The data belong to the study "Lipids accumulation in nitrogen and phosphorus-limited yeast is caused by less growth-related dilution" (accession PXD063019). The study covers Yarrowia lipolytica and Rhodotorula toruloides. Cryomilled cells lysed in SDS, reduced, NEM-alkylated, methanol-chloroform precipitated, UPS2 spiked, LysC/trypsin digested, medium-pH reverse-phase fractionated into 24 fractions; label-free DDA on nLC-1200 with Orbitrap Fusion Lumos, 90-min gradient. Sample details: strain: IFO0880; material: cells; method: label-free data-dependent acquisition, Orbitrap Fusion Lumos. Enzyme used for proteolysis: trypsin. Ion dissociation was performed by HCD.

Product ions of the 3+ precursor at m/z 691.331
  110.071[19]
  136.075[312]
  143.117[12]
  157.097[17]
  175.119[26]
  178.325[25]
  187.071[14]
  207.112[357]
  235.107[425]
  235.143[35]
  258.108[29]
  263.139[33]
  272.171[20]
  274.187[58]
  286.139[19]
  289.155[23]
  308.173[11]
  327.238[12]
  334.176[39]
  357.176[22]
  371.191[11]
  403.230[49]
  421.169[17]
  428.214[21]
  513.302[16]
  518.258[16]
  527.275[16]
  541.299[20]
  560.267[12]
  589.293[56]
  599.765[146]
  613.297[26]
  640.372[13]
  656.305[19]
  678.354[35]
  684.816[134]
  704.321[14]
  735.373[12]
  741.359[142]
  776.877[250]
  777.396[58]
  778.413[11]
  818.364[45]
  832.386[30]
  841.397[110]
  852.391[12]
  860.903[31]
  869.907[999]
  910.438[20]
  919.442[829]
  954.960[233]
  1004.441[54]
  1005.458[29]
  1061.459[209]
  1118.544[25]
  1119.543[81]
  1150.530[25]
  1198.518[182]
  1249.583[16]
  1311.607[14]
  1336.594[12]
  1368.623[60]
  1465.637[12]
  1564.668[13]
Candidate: YAVGEALGIHGWNDADEVR (99%)
Molecular formula: C91H134N26O30
Calculated monoisotopic mass: 2070.9759 Da
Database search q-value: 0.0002
Precursor neutral mass: 2070.971 Da
What each peak is:
- y1, 175.119
- y2, 274.187
- y3, 403.230
- y4, 518.258
- y5, 589.293
- y6, 704.321
- y7, 818.364
- y8, 1004.441
- y9, 1061.459
- y10, 1198.518
- y10^2, 599.765
- y11, 1311.607
- y11^2, 656.305
- y12, 1368.623
- y12^2, 684.816
- y13^2, 741.359
- y14^2, 776.877
- y15^2, 841.397
- y16^2, 869.907
- y17^2, 919.442
- y17^3, 613.297
- y18^2, 954.960
- b2, 235.107
- b3, 334.176
- y15-H2O^2, 832.386
- y16-H2O^2, 860.903
- y17-H2O^2, 910.438
- a2, 207.112
- internal VG, 157.097
- internal GE, 187.071
- internal GEA, 258.108
- internal VGE, 286.139
- internal GIH, 308.173
- internal AVGE, 357.176
- internal GEAL, 371.191
- imm H, 110.071
- imm Y, 136.075